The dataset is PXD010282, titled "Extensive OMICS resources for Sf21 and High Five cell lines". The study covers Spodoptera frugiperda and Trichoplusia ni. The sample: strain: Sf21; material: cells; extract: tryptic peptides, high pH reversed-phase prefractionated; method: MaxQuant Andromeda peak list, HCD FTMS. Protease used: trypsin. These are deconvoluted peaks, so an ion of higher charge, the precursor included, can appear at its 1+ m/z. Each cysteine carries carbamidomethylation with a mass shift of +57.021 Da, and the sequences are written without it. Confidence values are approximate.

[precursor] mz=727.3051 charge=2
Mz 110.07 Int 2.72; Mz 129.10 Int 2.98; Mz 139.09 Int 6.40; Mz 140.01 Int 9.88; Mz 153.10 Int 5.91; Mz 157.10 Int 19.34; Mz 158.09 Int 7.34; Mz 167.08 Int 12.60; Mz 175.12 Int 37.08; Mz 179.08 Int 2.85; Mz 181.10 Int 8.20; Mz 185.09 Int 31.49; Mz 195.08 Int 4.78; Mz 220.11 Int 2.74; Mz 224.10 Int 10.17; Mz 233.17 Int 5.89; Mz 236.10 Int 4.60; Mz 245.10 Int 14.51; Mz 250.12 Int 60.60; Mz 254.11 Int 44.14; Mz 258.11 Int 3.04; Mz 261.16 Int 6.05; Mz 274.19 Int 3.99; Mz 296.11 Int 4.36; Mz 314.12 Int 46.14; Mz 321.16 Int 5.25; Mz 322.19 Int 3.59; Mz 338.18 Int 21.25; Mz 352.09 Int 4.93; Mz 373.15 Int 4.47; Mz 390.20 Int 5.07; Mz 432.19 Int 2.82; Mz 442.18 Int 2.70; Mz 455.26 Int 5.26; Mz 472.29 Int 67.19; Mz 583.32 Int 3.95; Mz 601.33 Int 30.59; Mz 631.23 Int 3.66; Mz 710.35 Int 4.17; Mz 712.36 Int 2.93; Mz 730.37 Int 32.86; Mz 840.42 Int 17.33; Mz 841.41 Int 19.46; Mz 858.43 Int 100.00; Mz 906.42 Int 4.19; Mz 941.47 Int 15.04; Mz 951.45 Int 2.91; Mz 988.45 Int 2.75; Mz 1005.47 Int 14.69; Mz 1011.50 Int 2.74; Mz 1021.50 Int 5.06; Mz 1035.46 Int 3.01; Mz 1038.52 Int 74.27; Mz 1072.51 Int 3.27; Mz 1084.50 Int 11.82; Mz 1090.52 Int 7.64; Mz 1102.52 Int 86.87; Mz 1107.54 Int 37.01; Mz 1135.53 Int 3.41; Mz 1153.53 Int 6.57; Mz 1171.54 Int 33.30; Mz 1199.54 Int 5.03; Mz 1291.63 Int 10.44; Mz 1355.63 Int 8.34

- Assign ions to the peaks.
    175.12 y1 +R
  274.19 y2 +V
  472.29 y4 +PT
  601.33 y5 +E
  730.37 y6 +E
  858.43 y7 +Q
  1005.47 y8 +M(+15.99)
  1102.52 y9 +P
  185.09 b2 +SP
  352.09 b3 +S(+79.97)
  158.09 y1-NH3
  455.26 y4-NH3
  583.32 y5-H2O
  712.36 y6-H2O
  840.42 y7-H2O
  841.41 y7-NH3
  941.47 y8-CH4SO
  988.45 y8-NH3
  1038.52 y9-CH4SO
  1171.54 y10-H3PO4
  167.08 b2-H2O
  254.11 b3-H3PO4
  157.10 a2
  245.10 int. PM(+15.99)
  258.11 int. QE
  373.15 int. PM(+15.99)Q

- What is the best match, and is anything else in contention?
  SPS(+79.97)PM(+15.99)QEEPTVR (prob. 95%)

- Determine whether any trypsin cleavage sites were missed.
  No missed sites.